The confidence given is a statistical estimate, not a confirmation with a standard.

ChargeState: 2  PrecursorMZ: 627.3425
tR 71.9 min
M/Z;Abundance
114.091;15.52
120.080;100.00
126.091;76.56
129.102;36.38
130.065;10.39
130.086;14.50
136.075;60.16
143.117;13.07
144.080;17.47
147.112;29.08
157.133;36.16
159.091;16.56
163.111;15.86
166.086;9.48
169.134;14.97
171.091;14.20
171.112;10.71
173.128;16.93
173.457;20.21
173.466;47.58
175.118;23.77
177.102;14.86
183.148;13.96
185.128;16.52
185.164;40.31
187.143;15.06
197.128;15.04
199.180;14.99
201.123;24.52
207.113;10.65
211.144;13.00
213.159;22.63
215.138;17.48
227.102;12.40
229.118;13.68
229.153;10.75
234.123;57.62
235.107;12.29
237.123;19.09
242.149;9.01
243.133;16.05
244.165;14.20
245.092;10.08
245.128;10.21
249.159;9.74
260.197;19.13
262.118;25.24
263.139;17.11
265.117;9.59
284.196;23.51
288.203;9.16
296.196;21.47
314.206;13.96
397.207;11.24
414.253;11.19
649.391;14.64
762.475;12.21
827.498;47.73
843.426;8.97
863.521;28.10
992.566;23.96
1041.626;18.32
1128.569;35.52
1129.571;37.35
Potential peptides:
  NFETIELFIK, 0.99
Theoretical neutral mass: 1252.6703 Da; Error: +0.1 ppm; Bonds covered: 6 of 9; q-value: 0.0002
Peak identities: {"immonium F": 120.080, "y1-H2O+": 129.102, "y1-NH3+": 130.086, "y1+": 147.112, "a2+": 234.123, "b2-NH3+": 245.092, "y2+": 260.197, "b2+": 262.118, "y5+": 649.391, "y6+": 762.475, "y7+": 863.521, "y8+": 992.566}

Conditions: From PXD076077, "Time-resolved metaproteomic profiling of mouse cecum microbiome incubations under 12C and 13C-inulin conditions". Cleavage enzyme: trypsin. The measurements used Orbitrap Fusion as the mass spectrometer and HCD for fragmentation.